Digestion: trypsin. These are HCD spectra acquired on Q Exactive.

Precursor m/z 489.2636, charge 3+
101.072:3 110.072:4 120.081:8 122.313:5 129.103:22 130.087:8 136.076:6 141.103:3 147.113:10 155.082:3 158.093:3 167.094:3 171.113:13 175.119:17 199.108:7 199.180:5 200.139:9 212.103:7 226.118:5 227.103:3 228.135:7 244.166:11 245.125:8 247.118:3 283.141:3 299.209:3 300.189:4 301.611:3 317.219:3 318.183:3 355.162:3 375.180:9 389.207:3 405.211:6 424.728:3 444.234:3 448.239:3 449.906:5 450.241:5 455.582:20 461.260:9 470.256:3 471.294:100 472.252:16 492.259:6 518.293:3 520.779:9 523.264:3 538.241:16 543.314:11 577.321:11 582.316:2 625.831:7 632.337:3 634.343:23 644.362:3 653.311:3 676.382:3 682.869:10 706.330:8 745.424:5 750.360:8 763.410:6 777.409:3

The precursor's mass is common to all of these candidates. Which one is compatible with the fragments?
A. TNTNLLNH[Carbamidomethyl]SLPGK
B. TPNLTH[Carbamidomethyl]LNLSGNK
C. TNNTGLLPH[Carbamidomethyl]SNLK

TPNLTH[Carbamidomethyl]LNLSGNK, option B. Matched b and y ion counts: 4 for A, 11 for B and 3 for C.

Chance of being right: 0.90
Fragment ions: 147.11: y1, 405.21: y4, 518.29: y5, 632.34: y6, 745.42: y7, 470.26: y8^2+, 520.78: y9^2+, 577.32: y10^2+, 634.34: y11^2+, 682.87: y12^2+, 455.58: y12^3+, 199.11: b2, 129.10: y1-H2O, 130.09: y1-NH3, 625.83: y11-NH3^2+, 171.11: a2, 523.26: internal NLTH[Carbamidomethyl], 110.07: imm H